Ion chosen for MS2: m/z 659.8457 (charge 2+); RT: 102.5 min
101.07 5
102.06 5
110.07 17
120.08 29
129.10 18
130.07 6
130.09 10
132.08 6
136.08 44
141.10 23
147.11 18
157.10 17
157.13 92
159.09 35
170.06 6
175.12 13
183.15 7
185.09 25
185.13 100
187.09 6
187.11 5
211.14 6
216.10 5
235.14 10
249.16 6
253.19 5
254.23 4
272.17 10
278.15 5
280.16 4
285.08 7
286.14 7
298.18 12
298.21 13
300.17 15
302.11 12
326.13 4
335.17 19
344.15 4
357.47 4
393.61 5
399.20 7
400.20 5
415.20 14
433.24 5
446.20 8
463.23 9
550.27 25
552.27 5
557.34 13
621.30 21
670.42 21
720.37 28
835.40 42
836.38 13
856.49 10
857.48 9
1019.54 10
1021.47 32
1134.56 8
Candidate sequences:
#1 AIIWDVASQGMK, confident, 99%
Modifications: none; Monoisotopic mass: 1317.6751 Da; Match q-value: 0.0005; Precursor neutral mass: 1317.677 Da; Stretches of unproven order: A1-I2
Matched peaks: 147.11 [y1] | 278.15 [y2] | 335.17 [y3] | 463.23 [y4] | 550.27 [y5] | 621.30 [y6] | 720.37 [y7] | 835.40 [y8] | 1021.47 [y9] | 1134.56 [y10] | 185.13 [b2] | 298.21 [b3] | 129.10 [y1-H2O] | 130.09 [y1-NH3] | 446.20 [y4-NH3] | 157.13 [a2] | 216.10 [internal-SQ] | 272.17 [internal-IW-CO] | 286.14 [internal-DVA] | 300.17 [internal-IW] | 302.11 [internal-WD] | 344.15 [internal-ASQG] | 415.20 [internal-IWD] | 101.07 [immonium Q] | 159.09 [immonium W]

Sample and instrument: Proteolytic enzyme: trypsin. The instrument was Q Exactive, and the fragmentation method was HCD.